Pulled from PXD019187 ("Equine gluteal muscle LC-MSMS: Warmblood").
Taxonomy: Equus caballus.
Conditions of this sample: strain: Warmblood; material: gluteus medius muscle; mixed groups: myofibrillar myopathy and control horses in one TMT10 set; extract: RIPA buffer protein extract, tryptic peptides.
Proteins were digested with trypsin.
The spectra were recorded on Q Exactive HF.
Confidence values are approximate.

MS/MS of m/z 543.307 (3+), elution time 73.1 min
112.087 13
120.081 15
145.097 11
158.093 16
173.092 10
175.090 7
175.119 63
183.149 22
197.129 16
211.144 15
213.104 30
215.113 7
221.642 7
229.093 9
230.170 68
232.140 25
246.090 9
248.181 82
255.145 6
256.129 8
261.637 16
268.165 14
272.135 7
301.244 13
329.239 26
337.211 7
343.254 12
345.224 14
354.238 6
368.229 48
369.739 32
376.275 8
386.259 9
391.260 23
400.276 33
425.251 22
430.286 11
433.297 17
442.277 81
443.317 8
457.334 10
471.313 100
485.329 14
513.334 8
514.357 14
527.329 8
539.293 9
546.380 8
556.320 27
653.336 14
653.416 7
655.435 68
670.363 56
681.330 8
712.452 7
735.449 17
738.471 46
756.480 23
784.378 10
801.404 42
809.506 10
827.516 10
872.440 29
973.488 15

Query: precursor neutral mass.
In daltons, 1626.899, from (m/z − 1.00728) × 3.

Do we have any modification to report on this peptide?
Modified: yes (a TMT 6/10/11-plex tag on the N-terminus).

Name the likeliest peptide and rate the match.
#1 [+229.1629]-VAAALTAMNNPLGR [high, 99%]

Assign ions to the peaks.
immonium R-NH3: 112.087
int(TA-CO): 145.097
y1-NH3: 158.093
int(TA): 173.092
y1: 175.119
int(PL-CO): 183.149
int(PL): 211.144
y2-NH3: 215.113
y4(2+): 221.642
int(NN): 229.093
intact tag: 230.170
y2: 232.140
int(MN): 246.090
int(PLG): 268.165
a1: 301.244
b1: 329.239
y3: 345.224
b2: 400.276
y4-NH3: 425.251
y4: 442.277
a3: 443.317
b3: 471.313
y5-NH3: 539.293
y5: 556.320
y6-NH3: 653.336
b5: 655.435
y6: 670.363
b6-H2O: 738.471
b6: 756.480
y7-NH3: 784.378
y7: 801.404
b7-H2O: 809.506
b7: 827.516
y8: 872.440
y9: 973.488

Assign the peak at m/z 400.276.
It is b2 at m/z 400.276: the first 2 residues (VA), charge 1+.